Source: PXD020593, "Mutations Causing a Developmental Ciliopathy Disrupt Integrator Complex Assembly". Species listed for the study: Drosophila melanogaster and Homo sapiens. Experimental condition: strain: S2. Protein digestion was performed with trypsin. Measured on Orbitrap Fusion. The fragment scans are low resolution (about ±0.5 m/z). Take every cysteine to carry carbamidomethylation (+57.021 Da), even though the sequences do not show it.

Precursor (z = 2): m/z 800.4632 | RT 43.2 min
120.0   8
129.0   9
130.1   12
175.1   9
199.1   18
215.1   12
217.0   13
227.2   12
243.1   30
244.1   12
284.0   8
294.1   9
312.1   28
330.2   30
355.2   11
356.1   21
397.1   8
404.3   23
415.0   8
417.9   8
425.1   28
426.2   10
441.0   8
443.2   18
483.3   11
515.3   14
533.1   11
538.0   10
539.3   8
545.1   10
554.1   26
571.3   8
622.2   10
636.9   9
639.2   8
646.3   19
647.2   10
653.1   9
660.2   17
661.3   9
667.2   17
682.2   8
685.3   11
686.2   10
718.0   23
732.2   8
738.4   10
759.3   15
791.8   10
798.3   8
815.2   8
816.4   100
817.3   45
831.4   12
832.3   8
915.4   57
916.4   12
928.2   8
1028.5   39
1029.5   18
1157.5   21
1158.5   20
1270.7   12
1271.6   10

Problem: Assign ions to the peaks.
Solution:
816.4,y8
915.4,y9
817.3,y8 M+1
1028.5,y10
330.2,b3
243.1,y2-NH3
425.1,b4-H2O
312.1,b3-H2O
554.1,b5-H2O
404.3,y4
1157.5,y11
1158.5,y11 M+1
646.3,y6
1029.5,y10 M+1
199.1,b2-H2O
443.2,b4
667.2,b6-H2O
759.3,y7
515.3,y5-H2O or y10^2
217.0,b2
1270.7,y12
916.4,y9 M+1
533.1,y5
685.3,b6
647.2,y6 M+1
1271.6,y12 M+1
426.2,b4-H2O M+1
129.0,y1-H2O
798.3,y8-H2O
415.0,a4

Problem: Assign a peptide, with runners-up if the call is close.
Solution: ESILELVGLLEGSLK
Probability correct: 0.99
Lower-ranked matches: none in contention